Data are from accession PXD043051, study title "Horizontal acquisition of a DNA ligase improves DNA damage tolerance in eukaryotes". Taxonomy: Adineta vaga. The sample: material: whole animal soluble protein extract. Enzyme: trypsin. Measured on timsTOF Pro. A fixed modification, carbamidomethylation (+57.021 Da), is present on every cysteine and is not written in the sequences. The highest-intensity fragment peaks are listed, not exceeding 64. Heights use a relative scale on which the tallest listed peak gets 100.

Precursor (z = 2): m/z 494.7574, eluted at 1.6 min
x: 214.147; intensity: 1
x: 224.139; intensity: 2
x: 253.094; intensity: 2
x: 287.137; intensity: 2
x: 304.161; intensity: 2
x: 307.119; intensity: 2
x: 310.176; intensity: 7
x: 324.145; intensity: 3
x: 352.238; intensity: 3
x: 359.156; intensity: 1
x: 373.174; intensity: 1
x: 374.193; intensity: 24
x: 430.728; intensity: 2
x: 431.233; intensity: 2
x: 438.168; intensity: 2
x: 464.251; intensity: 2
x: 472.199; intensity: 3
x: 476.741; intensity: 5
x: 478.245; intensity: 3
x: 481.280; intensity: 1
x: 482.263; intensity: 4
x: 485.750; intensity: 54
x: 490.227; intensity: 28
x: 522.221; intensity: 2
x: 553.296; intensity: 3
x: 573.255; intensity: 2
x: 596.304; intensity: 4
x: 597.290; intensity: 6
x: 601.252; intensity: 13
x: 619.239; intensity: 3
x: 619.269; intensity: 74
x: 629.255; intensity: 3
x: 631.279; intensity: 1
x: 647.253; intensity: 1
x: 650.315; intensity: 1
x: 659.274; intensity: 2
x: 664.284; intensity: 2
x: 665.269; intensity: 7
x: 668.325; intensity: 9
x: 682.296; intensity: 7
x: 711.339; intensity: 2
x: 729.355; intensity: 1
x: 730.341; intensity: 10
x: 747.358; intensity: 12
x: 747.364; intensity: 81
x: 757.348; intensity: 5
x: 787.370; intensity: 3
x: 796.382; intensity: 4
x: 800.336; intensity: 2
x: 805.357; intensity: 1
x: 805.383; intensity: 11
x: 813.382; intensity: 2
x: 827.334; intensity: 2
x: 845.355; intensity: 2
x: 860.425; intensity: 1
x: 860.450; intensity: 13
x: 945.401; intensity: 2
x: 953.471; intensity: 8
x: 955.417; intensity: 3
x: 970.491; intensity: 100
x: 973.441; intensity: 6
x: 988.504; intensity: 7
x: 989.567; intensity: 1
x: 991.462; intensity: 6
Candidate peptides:
1. QLKEDAER (confidence 99%)
Mods: none | Chemical formula: C40H69N13O16 | Theoretical neutral mass: 987.4985 Da | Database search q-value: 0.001 | Measured neutral mass: 987.500 Da | Order not fixed by the main ion series: D5-A6, E7-R8
Explained peaks: b2-H2O (224.139); y2-NH3 (287.137); y2 (304.161); b3-H2O (352.238); internal-KED (373.174); y7^2+ (430.728); y7^2+ isotope (431.233); b4-H2O (481.280); b4-NH3 (482.263); precursor-H2O^2+ (485.750); y4 (490.227); b5-H2O (596.304); b5-NH3 (597.290); y5 (619.269); b6-NH3 (668.325); y6-H2O (729.355); y6-NH3 (730.341); y6 (747.364); b7-H2O (796.382); y7 (860.450); precursor (988.504)